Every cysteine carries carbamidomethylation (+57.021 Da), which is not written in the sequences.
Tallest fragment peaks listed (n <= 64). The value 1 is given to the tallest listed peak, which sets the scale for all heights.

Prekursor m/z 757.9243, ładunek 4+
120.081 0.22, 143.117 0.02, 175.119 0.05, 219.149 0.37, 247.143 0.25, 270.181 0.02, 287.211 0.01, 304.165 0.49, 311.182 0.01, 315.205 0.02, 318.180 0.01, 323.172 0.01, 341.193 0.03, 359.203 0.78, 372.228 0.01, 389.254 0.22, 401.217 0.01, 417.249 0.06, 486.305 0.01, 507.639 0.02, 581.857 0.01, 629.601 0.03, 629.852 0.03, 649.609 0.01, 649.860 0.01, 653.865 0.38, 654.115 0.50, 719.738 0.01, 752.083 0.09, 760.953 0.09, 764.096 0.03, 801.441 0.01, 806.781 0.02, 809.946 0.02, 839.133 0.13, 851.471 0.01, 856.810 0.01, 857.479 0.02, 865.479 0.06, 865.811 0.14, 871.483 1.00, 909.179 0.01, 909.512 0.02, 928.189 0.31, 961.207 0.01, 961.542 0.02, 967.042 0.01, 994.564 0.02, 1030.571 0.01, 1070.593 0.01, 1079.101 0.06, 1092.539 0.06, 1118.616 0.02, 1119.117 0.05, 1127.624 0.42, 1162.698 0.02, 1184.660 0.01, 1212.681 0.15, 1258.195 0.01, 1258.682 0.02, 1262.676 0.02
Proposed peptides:
1) FVGLPPQWQNILDTLRRPKPVVDPSR, probability 90%
Chemical formula: C139H222N40O36
Calculated monoisotopic mass: 3027.6770 Da
Precursor error: -3.0 ppm
Explained intensity: 65%
Bonds covered: 11 of 25
Organism: Homo sapiens
Observed mass: 3027.668 Da
Order not shown by the fragments: W8-D13, T14-R17, P18-D23, P24-S25
Fragment matches:
175.119 y1
359.203 y3
994.564 y9
760.953 y13^2
507.639 y13^3
764.096 y19^3
806.781 y20^3
1258.195 y21^2
839.133 y21^3
871.483 y22^3
909.179 y23^3
928.189 y24^3
961.207 y25^3
247.143 b2
304.165 b3
417.249 b4
341.193 y3-H2O
809.946 y14-NH3^2
1262.676 b11-H2O
219.149 a2
389.254 a4
270.181 int VGL
323.172 int PPQ
120.081 F immonium
909.512 y23^3 isotope
961.542 y25^3 isotope

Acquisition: The sample material stems from Homo sapiens. Enzymatic digestion was performed using trypsin. These are HCD spectra.